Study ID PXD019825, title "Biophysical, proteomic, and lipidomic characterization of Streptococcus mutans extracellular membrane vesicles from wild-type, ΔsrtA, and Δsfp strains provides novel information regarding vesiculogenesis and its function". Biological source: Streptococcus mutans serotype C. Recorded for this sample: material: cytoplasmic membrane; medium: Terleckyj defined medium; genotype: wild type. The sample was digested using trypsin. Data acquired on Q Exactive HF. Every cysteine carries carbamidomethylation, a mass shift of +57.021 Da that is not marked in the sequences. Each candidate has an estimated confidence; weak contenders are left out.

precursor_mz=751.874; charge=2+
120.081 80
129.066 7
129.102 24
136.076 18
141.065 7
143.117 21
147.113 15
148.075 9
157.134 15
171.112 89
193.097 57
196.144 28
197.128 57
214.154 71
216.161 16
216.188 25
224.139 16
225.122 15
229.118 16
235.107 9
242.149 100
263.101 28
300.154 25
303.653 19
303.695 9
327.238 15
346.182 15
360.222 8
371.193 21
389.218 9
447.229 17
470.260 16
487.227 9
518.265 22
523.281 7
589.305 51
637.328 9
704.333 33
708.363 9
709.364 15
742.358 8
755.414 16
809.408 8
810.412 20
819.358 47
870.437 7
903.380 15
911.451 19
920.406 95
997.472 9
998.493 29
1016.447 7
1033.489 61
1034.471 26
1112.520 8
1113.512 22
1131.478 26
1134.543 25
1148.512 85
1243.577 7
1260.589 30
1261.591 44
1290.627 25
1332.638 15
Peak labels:
mz,ion
346.18,y(3)
447.23,y(4)
518.27,y(5)
589.31,y(6)
704.33,y(7)
819.36,y(8)
920.41,y(9)
1033.49,y(10)
1148.51,y(11)
1261.59,y(12)
1332.64,y(13)
171.11,b(2)
242.15,b(3)
470.26,b(5)
903.38,y(9)-NH3
1131.48,y(11)-NH3
1243.58,y(12)-H2O
224.14,b(3)-H2O
143.12,a(2)
214.15,a(3)
229.12,LD internal
300.15,ALD internal
371.19,AALD internal
Top hit: VAALDLTDDAATGRN, 99%
Molecular formula: C61H103N19O25
Explained intensity: 54%
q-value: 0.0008
Protein match: Chaperonin GroEL (groEL, Q8CWW6)
Residues: 424-438
Protein's organism: Streptococcus mutans
Measured neutral mass: 1501.733 Da